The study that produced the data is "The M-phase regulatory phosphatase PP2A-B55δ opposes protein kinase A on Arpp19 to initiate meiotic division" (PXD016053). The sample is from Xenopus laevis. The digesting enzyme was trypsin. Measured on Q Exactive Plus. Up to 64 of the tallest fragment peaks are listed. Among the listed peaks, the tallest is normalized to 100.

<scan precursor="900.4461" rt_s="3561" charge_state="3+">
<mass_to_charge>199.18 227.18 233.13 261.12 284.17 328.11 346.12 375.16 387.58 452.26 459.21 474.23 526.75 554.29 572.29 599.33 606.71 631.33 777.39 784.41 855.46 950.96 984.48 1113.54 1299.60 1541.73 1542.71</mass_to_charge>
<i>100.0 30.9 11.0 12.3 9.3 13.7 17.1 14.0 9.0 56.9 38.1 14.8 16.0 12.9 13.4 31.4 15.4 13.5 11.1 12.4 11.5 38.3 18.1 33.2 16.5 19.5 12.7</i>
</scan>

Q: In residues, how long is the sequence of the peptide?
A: The peptide has 23 residues.

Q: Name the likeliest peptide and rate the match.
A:
1. IIDTEINPYVNQWEEAGQFPAHK | high, 99%

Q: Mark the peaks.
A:
a2 199.18
b2 227.18
int. PY-CO 233.13
int. PY 261.12
y2 284.17
int. DTE-H2O 328.11
int. DTE 346.12
int. NPY 375.16
y4 452.26
int. IDTE 459.21
int. NPYV 474.23
b5-H2O 554.29
b5 572.29
y5 599.33
y7 784.41
y8 855.46
y16(2+) 950.96
y9 984.48
y10 1113.54
y11 1299.60
y13 1541.73

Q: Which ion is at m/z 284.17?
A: The m/z 284.17 peak is y2, meaning the last 2 residues (HK), charge 1+.